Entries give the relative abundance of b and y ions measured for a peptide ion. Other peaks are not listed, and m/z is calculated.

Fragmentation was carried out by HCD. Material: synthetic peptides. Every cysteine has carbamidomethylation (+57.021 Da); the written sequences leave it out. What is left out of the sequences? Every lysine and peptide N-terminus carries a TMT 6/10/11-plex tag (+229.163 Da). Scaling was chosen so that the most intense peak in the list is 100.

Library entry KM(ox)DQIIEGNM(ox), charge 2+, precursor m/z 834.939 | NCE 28
(166.053,36) y(1)
(280.096,18) y(2)
(337.118,17) y(3)
(466.160,18) y(4)
(545.820,40) b(5)(2+)
(579.244,14) y(5)
(587.428,10) b(1)
(602.362,66) b(6)(2+)
(666.883,100) b(7)(2+)
(695.394,27) b(8)(2+)
(752.416,85) b(9)(2+)
(820.387,10) y(7)
(849.490,28) b(3)
(977.549,5) b(4)
(1090.633,16) b(5)
(1203.717,25) b(6)
(1332.760,13) b(7)
(1389.781,4) b(8)

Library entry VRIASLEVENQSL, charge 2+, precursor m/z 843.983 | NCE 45
(132.102,17) y(1)
(219.134,9) y(2)
(329.239,16) b(1)
(435.292,18) b(6)(2+)
(485.340,19) b(2)
(499.813,100) b(7)(2+)
(549.348,14) b(8)(2+)
(598.424,3) b(3)
(613.869,12) b(9)(2+)
(669.461,4) b(4)
(670.890,5) b(10)(2+)
(756.493,12) b(5)
(869.577,11) b(6)
(998.620,52) b(7)
(1097.688,4) b(8)
(1226.731,5) b(9)
(1340.774,4) b(10)

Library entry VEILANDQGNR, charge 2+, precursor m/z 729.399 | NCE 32
(175.119,18) y(1)
(289.162,2) y(2)
(329.239,30) b(1)
(346.183,5) y(3)
(458.281,51) b(2)
(474.242,100) y(4)
(571.365,38) b(3)
(589.269,4) y(5)
(684.449,36) b(4)
(703.312,6) y(6)
(755.486,21) b(5)
(774.349,15) y(7)
(869.529,8) b(6)
(887.433,18) y(8)
(984.556,43) b(7)
(1000.517,16) y(9)
(1112.615,6) b(8)
(1129.560,25) y(10)
(1169.636,2) b(9)
(1283.679,8) b(10)

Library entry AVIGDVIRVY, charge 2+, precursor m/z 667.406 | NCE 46
(182.081,3) y(1)
(281.150,3) y(2)
(301.207,34) b(1)
(400.276,30) b(2)
(437.251,5) y(3)
(513.360,13) b(3)
(527.335,3) b(8)(2+)
(550.335,4) y(4)
(570.381,9) b(4)
(649.403,30) y(5)
(685.408,100) b(5)
(764.430,1) y(6)
(784.477,24) b(6)
(821.452,6) y(7)
(897.561,6) b(7)
(934.536,6) y(8)
(1033.604,5) y(9)

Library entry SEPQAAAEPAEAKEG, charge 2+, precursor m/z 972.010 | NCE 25
(317.202,10) b(1)
(446.245,100) b(2)
(543.298,3) b(3)
(562.340,8) y(3)
(633.377,21) y(4)
(671.356,12) b(4)
(742.393,17) b(5)
(749.391,16) y(13)(2+)
(762.419,5) y(5)
(813.430,23) b(6)
(869.972,30) b(13)(2+)
(884.468,18) b(7)
(930.509,74) y(7)
(934.494,39) b(14)(2+)
(1013.510,54) b(8)
(1059.552,15) y(8)
(1130.589,17) y(9)
(1181.600,4) b(10)
(1272.663,7) y(11)
(1497.775,33) y(13)
(1626.817,2) y(14)

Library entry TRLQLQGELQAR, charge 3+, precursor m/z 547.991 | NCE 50
(175.119,100) y(1)
(244.163,26) b(2)(2+)
(246.156,18) y(2)
(300.705,2) b(3)(2+)
(331.218,18) b(1)
(364.734,23) b(4)(2+)
(374.215,15) y(3)
(421.276,6) b(5)(2+)
(485.306,23) b(6)(2+)
(487.299,32) y(4)
(513.817,24) b(7)(2+)
(578.338,27) b(8)(2+)
(600.403,34) b(3)
(616.341,5) y(5)
(673.363,31) y(6)
(728.462,8) b(4)
(801.421,14) y(7)
(914.505,10) y(8)
(1026.626,2) b(7)
(1042.564,5) y(9)
(1155.668,14) b(8)

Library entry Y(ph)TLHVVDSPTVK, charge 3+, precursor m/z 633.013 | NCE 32
(337.226,11) y(4)(2+)
(376.276,19) y(1)
(380.742,2) y(5)(2+)
(412.699,100) b(4)(2+)
(462.233,50) b(5)(2+)
(475.344,8) y(2)
(511.767,21) b(6)(2+)
(569.281,40) b(7)(2+)
(574.248,1) b(2)
(576.392,10) y(3)
(612.797,15) b(8)(2+)
(673.445,41) y(4)
(687.332,10) b(3)
(760.477,23) y(5)
(824.391,11) b(4)
(875.504,26) y(6)
(923.459,2) b(5)
(974.572,17) y(7)
(1073.640,4) y(8)
(1137.554,2) b(7)

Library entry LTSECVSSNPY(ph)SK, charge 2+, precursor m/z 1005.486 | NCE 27
(343.254,24) b(1)
(376.276,23) y(1)
(444.302,15) b(2)
(463.308,11) y(2)
(531.334,10) b(3)
(660.377,19) b(4)
(803.390,82) y(4)
(820.407,15) b(5)
(917.433,23) y(5)
(919.476,43) b(6)
(1006.508,100) b(7)
(1091.497,35) y(7)
(1093.540,16) b(8)
(1190.566,13) y(8)
(1207.583,66) b(9)
(1350.596,7) y(9)
(1566.671,9) y(11)
(1667.719,12) y(12)

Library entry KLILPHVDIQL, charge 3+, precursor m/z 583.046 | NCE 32
(132.102,5) y(1)
(260.160,20) y(2)
(350.760,5) b(2)(2+)
(407.302,20) b(3)(2+)
(463.844,95) b(4)(2+)
(512.370,30) b(5)(2+)
(580.900,95) b(6)(2+)
(630.434,15) b(7)(2+)
(687.947,100) b(8)(2+)
(744.489,15) b(9)(2+)
(926.680,15) b(4)

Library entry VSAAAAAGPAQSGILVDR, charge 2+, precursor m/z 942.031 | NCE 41
(175.119,100) y(1)
(290.146,8) y(2)
(329.239,55) b(1)
(389.214,7) y(3)
(416.271,59) b(2)
(487.308,54) b(3)
(502.298,10) y(4)
(558.345,70) b(4)
(615.382,4) y(5)
(629.382,61) b(5)
(672.404,14) y(6)
(700.419,45) b(6)
(759.436,9) y(7)
(771.456,28) b(7)
(828.478,35) b(8)
(887.495,4) y(8)
(958.532,3) y(9)
(996.568,6) b(10)
(1055.584,9) y(10)
(1112.606,14) y(11)
(1124.626,2) b(11)
(1183.643,11) y(12)
(1254.680,9) y(13)
(1268.680,1) b(13)
(1325.717,9) y(14)
(1396.754,7) y(15)
(1467.791,5) y(16)
(1554.823,11) y(17)